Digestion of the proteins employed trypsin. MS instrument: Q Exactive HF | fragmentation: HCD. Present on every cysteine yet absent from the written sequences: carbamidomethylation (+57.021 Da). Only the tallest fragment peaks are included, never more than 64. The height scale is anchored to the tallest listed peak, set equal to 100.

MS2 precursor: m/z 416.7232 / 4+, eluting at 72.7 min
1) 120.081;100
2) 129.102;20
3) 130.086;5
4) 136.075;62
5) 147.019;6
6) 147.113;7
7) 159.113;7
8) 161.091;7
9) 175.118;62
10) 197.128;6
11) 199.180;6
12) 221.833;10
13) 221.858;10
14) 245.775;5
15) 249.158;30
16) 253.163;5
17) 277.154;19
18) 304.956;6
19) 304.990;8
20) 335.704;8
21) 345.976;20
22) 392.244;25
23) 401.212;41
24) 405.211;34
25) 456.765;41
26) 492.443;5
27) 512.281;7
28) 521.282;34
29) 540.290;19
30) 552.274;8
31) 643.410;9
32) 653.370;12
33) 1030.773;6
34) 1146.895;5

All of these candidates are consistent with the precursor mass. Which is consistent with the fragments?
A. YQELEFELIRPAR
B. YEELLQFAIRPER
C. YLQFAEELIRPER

Chosen: C (YLQFAEELIRPER). The number of matched b and y ions is 1 for A, 3 for B and 9 for C.

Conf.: 99%
Peak identities:
- 120.081: F immonium
- 136.075: Y immonium
- 175.118: y1
- 249.158: a2
- 277.154: b2
- 335.704: y5^2
- 392.244: y6^2
- 401.212: y3
- 405.211: b3
- 456.765: y7^2
- 512.281: y8-H2O^2
- 521.282: y8^2
- 540.290: y4-NH3
- 552.274: b4
- 653.370: y5-NH3